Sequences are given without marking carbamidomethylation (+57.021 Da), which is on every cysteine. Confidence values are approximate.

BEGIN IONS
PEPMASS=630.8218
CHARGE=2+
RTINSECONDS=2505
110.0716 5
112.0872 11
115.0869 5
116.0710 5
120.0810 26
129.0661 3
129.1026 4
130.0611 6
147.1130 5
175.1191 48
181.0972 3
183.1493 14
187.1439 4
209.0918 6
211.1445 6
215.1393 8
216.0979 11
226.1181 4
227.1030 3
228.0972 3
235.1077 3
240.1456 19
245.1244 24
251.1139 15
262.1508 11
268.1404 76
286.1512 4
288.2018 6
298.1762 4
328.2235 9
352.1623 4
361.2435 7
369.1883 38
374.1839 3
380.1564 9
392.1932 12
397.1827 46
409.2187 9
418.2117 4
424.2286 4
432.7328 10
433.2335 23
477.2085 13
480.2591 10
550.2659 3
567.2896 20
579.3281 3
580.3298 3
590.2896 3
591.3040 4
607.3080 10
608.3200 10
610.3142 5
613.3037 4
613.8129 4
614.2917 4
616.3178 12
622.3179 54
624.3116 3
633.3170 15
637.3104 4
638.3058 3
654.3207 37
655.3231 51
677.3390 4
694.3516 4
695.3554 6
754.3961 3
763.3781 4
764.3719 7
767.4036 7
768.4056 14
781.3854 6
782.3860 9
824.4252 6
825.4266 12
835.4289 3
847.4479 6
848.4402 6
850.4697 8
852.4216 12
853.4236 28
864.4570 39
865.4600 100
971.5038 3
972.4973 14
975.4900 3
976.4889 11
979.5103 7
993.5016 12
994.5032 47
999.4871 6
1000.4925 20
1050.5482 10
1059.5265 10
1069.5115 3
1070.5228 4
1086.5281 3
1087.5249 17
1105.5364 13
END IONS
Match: (-17.03)-QREPLSSAFSR
ID confidence: confident, 99%
Modified residues: cyclisation to pyroglutamate on the N-terminus
Molecular formula: C54H85N17O18
Calculated monoisotopic mass: 1259.6258 Da
Bonds covered: 9 of 10
Source protein: Eukaryotic peptide chain release factor GTP-binding subunit ERF3B (GSPT2, Q8IYD1)
Position in protein: 40-50
Protein's organism: Homo sapiens
Fragment annotation: {"112.0872": "Imm-R-NH3", "120.0810": "Imm-F", "175.1191": "y1+", "183.1493": "internal PL-CO", "209.0918": "internal EP-H2O", "211.1445": "internal PL", "227.1030": "internal EP", "235.1077": "internal FS", "240.1456": "a2+", "245.1244": "y2-NH3+", "251.1139": "b2-NH3+", "262.1508": "y2+", "268.1404": "b2+", "286.1512": "internal RE", "298.1762": "internal PLS", "369.1883": "a3+", "380.1564": "b3-NH3+", "392.1932": "y3-NH3+", "397.1827": "b3+", "409.2187": "y3+", "432.7328": "y8++", "477.2085": "b4-NH3+", "480.2591": "y4+", "550.2659": "y5-NH3+", "567.2896": "y5+", "590.2896": "b5-NH3+", "654.3207": "y6+", "694.3516": "b6+", "763.3781": "b7-H2O+", "767.4036": "y7+", "781.3854": "b7+", "824.4252": "a8+", "852.4216": "b8+", "864.4570": "y8+", "975.4900": "y9-H2O+", "993.5016": "y9+", "999.4871": "b9+", "1086.5281": "b10+"}

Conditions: Organism(s): Homo sapiens. MS/MS fragmentation: HCD.